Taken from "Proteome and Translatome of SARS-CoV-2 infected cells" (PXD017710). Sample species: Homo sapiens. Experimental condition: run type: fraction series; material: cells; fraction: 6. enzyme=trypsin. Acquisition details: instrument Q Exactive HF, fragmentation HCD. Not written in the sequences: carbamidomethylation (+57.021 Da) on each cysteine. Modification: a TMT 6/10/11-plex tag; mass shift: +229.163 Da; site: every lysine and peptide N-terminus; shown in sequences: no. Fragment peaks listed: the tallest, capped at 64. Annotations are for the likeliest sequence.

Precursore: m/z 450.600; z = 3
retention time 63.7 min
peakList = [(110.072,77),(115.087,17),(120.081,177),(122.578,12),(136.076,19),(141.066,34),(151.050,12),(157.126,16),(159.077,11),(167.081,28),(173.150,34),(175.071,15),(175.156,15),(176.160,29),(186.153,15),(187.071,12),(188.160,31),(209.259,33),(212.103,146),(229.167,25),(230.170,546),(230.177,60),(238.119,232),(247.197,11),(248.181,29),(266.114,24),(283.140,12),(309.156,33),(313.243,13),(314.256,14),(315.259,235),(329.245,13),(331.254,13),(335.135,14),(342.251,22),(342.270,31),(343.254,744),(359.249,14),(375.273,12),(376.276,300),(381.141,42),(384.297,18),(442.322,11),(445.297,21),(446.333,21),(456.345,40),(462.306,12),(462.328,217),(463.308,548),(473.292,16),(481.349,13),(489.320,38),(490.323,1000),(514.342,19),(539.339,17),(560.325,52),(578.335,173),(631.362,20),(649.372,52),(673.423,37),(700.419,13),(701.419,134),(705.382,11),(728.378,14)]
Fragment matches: y1 +K at 376.276, y2 +S at 463.308, y3 +D at 578.335, y4 +A at 649.372, b1 +L at 343.254, b2 +F at 490.323, b4 +PN at 701.419, y1-NH3 at 359.249, y2-H2O at 445.297, y3-H2O at 560.325, y4-H2O at 631.362, a1 at 315.259, a2 at 462.328, a4 at 673.423, AD-CO internal at 159.077, AD internal at 187.071, PN internal at 212.103, PNA internal at 283.140, immonium F at 120.081, whole tag at 230.170
Suggested sequence: LFPNADSK 99%
PTMs: only the fixed ones | Elemental formula: C56[13C]8H102N12[15N]2O17 | Calculated mass: 1348.7756 Da | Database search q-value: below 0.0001 | Source protein: Mitogen-activated protein kinase 1 (MAPK1, P28482) | Position in protein: 278-285 | Taxon: Homo sapiens | Order not fixed by the main ion series: P3-N4